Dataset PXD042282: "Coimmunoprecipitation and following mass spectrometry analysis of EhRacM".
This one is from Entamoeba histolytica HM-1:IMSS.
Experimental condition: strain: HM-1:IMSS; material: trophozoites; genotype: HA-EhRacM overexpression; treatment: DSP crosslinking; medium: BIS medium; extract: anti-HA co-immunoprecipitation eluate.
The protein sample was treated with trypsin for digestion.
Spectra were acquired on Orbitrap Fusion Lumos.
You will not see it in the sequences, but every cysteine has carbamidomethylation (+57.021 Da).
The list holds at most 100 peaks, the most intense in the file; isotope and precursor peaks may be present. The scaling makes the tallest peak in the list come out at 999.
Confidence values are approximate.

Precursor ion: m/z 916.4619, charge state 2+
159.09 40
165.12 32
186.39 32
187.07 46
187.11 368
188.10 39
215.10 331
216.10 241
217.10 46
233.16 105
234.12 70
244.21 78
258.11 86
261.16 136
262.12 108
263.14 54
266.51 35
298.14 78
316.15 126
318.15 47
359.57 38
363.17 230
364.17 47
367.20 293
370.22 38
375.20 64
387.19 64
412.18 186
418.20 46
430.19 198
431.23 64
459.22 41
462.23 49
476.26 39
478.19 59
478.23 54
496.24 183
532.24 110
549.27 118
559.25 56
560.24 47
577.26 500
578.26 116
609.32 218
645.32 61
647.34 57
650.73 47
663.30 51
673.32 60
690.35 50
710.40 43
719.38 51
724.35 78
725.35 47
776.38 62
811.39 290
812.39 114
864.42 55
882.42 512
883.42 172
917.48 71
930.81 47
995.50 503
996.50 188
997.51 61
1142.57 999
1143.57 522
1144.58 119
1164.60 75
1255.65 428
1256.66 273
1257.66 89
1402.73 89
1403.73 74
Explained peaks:
mz,ion
187.07,EG internal
187.11,a2
188.10,TN-CO internal
215.10,b2
216.10,TN internal
233.16,FI-CO internal
234.12,NF-CO internal
261.16,FI internal
262.12,NF internal
298.14,b3-H2O
316.15,b3
363.17,TNF internal
364.17,TNF internal iso1
367.20,y3
375.20,NFI internal
387.19,LASD internal
412.18,b4-H2O
430.19,b4
462.23,VTNF internal
478.23,y4-H2O
496.24,y4
549.27,a5
559.25,b5-H2O
577.26,b5
578.26,b5 iso1
609.32,y5
673.32,b6-NH3
690.35,b6
724.35,y6
725.35,y6 iso1
811.39,y7
812.39,y7 iso1
882.42,y8
883.42,y8 iso1
995.50,y9
996.50,y9 iso1
997.51,y9 iso2
1142.57,y10
1143.57,y10 iso1
1144.58,y10 iso2
1255.65,y11
1256.66,y11 iso1
1257.66,y11 iso2
1402.73,y12
1403.73,y12 iso1
Call: DVTNFIFLASDIEGYK (0.99)
Mods: none
Calculated monoisotopic mass: 1830.9040 Da
Precursor error: +2.9 ppm
Intensity explained: 85%
Backbone bonds with an ion: 12 of 15
Residues whose order the peaks leave open: D1-V2, G14-K16